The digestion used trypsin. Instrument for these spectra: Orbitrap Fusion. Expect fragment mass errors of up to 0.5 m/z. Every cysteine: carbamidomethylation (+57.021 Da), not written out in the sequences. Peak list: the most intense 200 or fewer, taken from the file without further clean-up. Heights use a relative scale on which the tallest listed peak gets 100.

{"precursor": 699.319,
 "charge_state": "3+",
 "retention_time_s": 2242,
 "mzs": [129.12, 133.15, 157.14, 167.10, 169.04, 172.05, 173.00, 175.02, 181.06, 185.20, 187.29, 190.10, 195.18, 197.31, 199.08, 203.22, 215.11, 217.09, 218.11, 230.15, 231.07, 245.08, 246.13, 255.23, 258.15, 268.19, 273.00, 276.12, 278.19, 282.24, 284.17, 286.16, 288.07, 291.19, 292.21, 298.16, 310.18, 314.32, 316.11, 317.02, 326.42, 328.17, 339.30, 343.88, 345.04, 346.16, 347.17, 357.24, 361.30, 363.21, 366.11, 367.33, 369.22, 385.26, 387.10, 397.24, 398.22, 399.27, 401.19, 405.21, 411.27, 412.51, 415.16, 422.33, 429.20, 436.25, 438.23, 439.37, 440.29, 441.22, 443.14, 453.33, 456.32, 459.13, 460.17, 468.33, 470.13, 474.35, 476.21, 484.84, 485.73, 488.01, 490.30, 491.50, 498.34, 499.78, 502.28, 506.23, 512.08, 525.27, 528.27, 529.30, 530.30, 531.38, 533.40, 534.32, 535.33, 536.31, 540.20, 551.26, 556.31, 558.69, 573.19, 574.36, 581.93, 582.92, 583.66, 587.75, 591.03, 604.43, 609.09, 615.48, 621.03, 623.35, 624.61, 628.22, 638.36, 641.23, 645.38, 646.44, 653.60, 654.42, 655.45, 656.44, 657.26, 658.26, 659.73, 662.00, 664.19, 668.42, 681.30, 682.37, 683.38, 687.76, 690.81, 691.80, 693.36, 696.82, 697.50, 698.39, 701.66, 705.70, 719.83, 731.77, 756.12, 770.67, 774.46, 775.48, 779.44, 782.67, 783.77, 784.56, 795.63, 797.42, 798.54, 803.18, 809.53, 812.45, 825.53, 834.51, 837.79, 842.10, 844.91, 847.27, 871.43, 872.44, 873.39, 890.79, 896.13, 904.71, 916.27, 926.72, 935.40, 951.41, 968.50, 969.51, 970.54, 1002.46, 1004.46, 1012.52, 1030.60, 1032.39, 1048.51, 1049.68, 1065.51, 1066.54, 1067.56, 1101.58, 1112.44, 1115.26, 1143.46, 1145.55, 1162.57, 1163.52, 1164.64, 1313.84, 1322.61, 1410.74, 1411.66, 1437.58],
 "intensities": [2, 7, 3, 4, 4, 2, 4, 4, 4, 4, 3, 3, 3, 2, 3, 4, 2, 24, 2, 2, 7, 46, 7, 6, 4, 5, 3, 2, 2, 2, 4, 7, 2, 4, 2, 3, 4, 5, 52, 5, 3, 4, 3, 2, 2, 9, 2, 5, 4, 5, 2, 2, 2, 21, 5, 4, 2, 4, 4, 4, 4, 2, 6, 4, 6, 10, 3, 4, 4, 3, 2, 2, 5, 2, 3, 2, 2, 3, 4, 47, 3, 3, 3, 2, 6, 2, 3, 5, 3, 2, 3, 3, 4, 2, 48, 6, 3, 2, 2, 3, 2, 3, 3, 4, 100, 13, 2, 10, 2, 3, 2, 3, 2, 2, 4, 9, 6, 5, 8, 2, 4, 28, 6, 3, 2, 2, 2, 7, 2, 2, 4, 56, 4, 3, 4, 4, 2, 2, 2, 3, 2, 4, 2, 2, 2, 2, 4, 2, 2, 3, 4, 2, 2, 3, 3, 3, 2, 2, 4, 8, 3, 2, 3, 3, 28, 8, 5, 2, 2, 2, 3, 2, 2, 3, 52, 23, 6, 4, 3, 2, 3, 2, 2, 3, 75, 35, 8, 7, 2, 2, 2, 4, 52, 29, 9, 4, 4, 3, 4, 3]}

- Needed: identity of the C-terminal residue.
  Arginine, written R.

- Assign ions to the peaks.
  y1 +R 175.02, y3 +SV 361.30, y4 +H 498.34, y5 +F 645.38, y7 +PE 871.43, y7++ 436.25, y8 +P 968.50, y8++ 484.84, y9 +P 1065.51, y9++ 533.40, y10 +P 1162.57, y10++ 581.93, y12 +DC 1437.58, b2 +DE 245.08, b3 +A 316.11, b4 +I 429.20, b5 +T 530.30, y5-NH3 628.22, a2 217.09, a3 288.07, y5 M+1 646.44, y7 M+1 872.44, y8 M+1 969.51, y9 M+1 1066.54, y10 M+1 1163.52

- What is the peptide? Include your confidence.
  DEAITEDCPPPPEFHSVR [very high]

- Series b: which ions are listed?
  b2, b3, b4 and b5.

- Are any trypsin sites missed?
  No, none.

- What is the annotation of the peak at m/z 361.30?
  m/z 361.30 corresponds to y3, i.e. the last 3 residues (SVR), charge 1+.